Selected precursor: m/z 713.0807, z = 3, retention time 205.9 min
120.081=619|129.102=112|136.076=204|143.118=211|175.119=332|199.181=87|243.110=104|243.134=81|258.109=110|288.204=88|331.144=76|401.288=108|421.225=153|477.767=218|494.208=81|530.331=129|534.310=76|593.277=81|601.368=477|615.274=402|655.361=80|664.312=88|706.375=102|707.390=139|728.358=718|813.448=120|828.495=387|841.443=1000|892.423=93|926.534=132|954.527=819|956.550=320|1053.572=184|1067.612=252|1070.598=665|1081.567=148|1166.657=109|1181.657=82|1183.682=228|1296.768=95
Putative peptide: RDDIDIILINQNIAELIR
Estimated probability: 0.99
Mods: none
Formula: C93H161N27O30
Calculated mass: 2136.1903 Da
Precursor mass error: +14.0 ppm
Share of listed intensity explained: 79%
Bond coverage: 12 of 17
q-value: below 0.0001
Organism: Bombyx mori
Residues whose order the peaks leave open: R1-D5, N12-I13
What each peak is:
120.081=619 "unassigned"|129.102=112 "unassigned"|136.076=204 "unassigned"|143.118=211 "unassigned"|175.119=332 "y1"|199.181=87 "unassigned"|243.110=104 "int NQ"|243.134=81 "int EL"|258.109=110 "unassigned"|288.204=88 "y2"|331.144=76 "unassigned"|401.288=108 "y3"|421.225=153 "b7²⁺"|477.767=218 "b8²⁺"|494.208=81 "unassigned"|530.331=129 "y4"|534.310=76 "b9²⁺"|593.277=81 "unassigned"|601.368=477 "y5"|615.274=402 "b5"|655.361=80 "b11²⁺"|664.312=88 "unassigned"|706.375=102 "unassigned"|707.390=139 "parent-NH3³⁺"|728.358=718 "b6"|813.448=120 "a7"|828.495=387 "y7"|841.443=1000 "b7"|892.423=93 "unassigned"|926.534=132 "a8"|954.527=819 "b8"|956.550=320 "y8"|1053.572=184 "y9-NH3"|1067.612=252 "b9"|1070.598=665 "y9"|1081.567=148 "unassigned"|1166.657=109 "y10-NH3"|1181.657=82 "b10"|1183.682=228 "y10"|1296.768=95 "y11"

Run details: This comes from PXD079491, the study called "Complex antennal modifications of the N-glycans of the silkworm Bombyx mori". Species sampled: Bombyx mori. Sample details: extract: HILIC glycopeptide enrichment, trypsin in-solution digest. Cleavage enzyme: trypsin. Spectra were recorded on Q Exactive HF using HCD fragmentation.